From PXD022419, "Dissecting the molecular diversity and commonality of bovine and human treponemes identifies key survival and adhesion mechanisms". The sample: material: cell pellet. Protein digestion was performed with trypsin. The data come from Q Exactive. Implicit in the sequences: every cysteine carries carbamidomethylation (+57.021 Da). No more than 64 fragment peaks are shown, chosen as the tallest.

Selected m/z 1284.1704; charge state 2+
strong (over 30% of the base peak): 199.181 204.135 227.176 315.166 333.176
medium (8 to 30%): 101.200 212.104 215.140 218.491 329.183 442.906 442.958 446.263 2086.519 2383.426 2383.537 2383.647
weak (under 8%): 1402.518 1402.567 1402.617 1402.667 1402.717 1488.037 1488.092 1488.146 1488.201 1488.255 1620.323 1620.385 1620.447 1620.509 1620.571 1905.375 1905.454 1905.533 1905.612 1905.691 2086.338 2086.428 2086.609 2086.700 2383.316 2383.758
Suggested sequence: ILLTNDDGYGSAGIQTLFELLEGK (prob. 60%)
What each peak is:
- a2, 199.181
- y2, 204.135
- int. LT, 215.140
- b2, 227.176
- y3-H2O, 315.166
- int. LTN, 329.183
- y3, 333.176
- y4, 446.263